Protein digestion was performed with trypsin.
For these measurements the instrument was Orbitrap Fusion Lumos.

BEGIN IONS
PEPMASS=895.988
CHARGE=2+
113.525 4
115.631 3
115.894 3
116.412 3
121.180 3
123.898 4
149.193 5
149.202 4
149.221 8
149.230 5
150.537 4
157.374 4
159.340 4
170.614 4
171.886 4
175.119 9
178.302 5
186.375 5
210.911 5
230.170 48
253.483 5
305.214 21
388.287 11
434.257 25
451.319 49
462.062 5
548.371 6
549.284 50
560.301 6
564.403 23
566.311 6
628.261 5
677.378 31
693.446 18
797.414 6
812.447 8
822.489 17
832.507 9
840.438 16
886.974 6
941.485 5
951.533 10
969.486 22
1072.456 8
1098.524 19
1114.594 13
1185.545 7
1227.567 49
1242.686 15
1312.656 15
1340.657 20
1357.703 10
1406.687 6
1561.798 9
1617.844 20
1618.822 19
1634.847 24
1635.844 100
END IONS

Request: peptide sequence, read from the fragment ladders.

The precursor has m/z 895.988 and charge 2+, which gives a neutral mass of 1789.961 Da.

Reading from the C-terminal end, the y series starts at water plus a proton (19.018):
y1 451.319: +432.301 = K(+304.21)
y2 564.403: +113.084 = L/I
y3 693.446: +129.043 = E
y4 822.489: +129.043 = E
y5 951.533: +129.044 = E
y6 1114.594: +163.061 = Y
End of the y ladder to MH+: 676.37 = an unassigned stretch

With a proton (1.007) as the starting point, the b ladder from the N-terminus reads:
b? 677.378: +676.371 = an unassigned stretch
b? 840.438: +163.060 = Y
b? 969.486: +129.048 = E
b? 1098.524: +129.038 = E
b? 1227.567: +129.043 = E
b? 1340.657: +113.090 = L/I
From: last b ion; to: whole peptide (MH+ - H2O); difference: 432.30 = K(+304.21)

So far the sequence reads {676.371}YEEELK[+304.2071], with masses in place of the unread parts. L stands for leucine or isoleucine, which have the same mass.

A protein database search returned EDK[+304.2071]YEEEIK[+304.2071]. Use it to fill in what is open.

676.371: EDK[+304.2071], 676.372 by calculation
The peptide's calculated mass is 1789.959 Da.

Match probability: 0.98
Peak annotations: y6-NH3^2 at 549.284, y1 at 451.319, b7 at 1227.567, b3 at 677.378, y2 at 564.403, b5 at 969.486, tag ion at 305.214, b8 at 1340.657, b6 at 1098.524, y3 at 693.446, y4 at 822.489, b4 at 840.438, a8 at 1312.656, y6 at 1114.594, y5 at 951.533, a4 at 812.447, p-H2O^2 at 886.974, a5 at 941.485